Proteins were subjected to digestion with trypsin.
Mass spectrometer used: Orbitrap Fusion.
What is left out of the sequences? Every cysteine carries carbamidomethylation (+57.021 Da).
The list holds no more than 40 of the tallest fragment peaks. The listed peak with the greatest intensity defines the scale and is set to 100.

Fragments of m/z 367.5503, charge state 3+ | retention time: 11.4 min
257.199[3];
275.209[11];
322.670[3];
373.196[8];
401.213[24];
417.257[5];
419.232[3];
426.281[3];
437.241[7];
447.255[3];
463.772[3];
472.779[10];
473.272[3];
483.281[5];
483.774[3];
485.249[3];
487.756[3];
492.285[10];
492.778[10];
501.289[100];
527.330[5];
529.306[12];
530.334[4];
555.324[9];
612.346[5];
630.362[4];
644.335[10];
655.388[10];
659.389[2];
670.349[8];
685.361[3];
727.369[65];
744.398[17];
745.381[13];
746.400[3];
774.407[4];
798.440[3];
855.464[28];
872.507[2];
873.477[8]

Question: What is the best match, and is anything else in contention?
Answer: VGIRVEGDKK (confidence 99%)

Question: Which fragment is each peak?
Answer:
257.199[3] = unassigned;
275.209[11] = y2;
322.670[3] = unassigned;
373.196[8] = unassigned;
401.213[24] = unassigned;
417.257[5] = unassigned;
419.232[3] = unassigned;
426.281[3] = b4;
437.241[7] = unassigned;
447.255[3] = y4;
463.772[3] = y8-H2O^2+;
472.779[10] = y8^2+;
473.272[3] = unassigned;
483.281[5] = unassigned;
483.774[3] = unassigned;
485.249[3] = unassigned;
487.756[3] = unassigned;
492.285[10] = y9-H2O^2+;
492.778[10] = y9-NH3^2+;
501.289[100] = y9^2+;
527.330[5] = unassigned;
529.306[12] = unassigned;
530.334[4] = unassigned;
555.324[9] = unassigned;
612.346[5] = unassigned;
630.362[4] = unassigned;
644.335[10] = unassigned;
655.388[10] = unassigned;
659.389[2] = unassigned;
670.349[8] = unassigned;
685.361[3] = unassigned;
727.369[65] = unassigned;
744.398[17] = unassigned;
745.381[13] = unassigned;
746.400[3] = unassigned;
774.407[4] = unassigned;
798.440[3] = unassigned;
855.464[28] = unassigned;
872.507[2] = unassigned;
873.477[8] = unassigned
Probable co-eluting peptide: DQLTDKPER [z=3] - y3 401.213, y4 529.306, y5 644.335, y6 745.381